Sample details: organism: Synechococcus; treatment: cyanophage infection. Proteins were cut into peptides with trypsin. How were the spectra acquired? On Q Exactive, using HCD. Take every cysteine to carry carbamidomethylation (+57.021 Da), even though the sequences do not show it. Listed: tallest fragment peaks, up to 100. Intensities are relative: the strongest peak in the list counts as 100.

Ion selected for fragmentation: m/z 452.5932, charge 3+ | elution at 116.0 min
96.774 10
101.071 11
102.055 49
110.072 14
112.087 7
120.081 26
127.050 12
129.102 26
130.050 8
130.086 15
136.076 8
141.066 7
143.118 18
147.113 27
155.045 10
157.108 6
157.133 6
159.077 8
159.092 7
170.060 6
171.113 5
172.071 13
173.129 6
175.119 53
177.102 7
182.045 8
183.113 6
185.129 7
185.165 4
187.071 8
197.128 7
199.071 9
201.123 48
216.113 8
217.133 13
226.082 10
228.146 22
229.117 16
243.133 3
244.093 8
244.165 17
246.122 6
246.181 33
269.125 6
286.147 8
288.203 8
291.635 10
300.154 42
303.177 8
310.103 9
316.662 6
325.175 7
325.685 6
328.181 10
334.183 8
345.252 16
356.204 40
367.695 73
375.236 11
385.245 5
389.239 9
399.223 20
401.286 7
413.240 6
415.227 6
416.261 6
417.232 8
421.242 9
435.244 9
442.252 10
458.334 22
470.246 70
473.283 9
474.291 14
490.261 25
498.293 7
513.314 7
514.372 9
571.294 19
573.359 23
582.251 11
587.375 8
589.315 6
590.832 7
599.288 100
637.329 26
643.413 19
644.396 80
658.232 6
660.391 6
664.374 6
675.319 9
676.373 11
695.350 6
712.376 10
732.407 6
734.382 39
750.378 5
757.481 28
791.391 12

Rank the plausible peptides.
1) RAQNELADLVVK | 99%

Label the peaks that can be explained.
101.071 (imm Q); 102.055 (imm E); 112.087 (imm R-NH3); 129.102 (y1-H2O); 130.086 (y1-NH3); 147.113 (y1); 173.129 (y3++); 228.146 (b2); 246.181 (y2); 291.635 (b5-NH3++); 300.154 (int. LAD); 345.252 (y3); 356.204 (b3); 399.223 (int. ADLV); 413.240 (int. LADL); 442.252 (a4); 458.334 (y4); 470.246 (b4); 571.294 (a5); 573.359 (y5); 599.288 (b5); 644.396 (y6); 695.350 (b6-NH3); 712.376 (b6); 757.481 (y7)
Apparently also in the isolation window: GNPFDSLR, 2+, precursor 453.23. Ions: 172.071 (b2); 175.119 (y1); 269.125 (b3); 288.203 (y2); 375.236 (y3); 490.261 (y4); 637.329 (y5); 734.382 (y6)